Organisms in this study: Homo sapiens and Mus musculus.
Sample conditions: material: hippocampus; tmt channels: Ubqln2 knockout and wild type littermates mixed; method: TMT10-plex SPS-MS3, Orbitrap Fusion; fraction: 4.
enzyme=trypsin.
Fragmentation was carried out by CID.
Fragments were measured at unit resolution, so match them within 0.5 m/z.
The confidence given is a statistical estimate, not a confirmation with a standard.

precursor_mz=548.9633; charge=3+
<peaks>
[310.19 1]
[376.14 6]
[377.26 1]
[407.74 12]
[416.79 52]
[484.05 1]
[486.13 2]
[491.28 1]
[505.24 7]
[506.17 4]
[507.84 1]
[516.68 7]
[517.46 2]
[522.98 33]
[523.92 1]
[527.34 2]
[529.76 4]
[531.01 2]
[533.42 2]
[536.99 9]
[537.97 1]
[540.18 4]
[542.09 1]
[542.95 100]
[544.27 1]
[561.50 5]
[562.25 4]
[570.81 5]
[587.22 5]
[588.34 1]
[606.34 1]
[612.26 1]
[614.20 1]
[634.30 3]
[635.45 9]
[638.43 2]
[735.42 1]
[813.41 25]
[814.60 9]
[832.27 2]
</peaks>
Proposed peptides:
1) (+229.16)-EVEPEPTEEK(+229.16) (prob. 99%)
Molecular formula: C66[13C]8H119N13[15N]2O26
Calculated monoisotopic mass: 1643.8660 Da
Share of listed intensity explained: 69%
Bonds covered: 5 of 9
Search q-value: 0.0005
Observed mass: 1643.868 Da
Stretches of unproven order: E1-E3, P4-E5, P6-T7
Explained peaks:
- y1, 376.14
- y1 13C, 377.26
- y5 2+, 416.79
- y2, 505.24
- y7 2+, 529.76
- precursor-H2O 3+, 542.95
- b8 2+, 570.81
- b3, 587.22
- b3 13C, 588.34
- y3, 634.30
- b9 2+, 635.45
- b5, 813.41
- b5 13C, 814.60
- y5, 832.27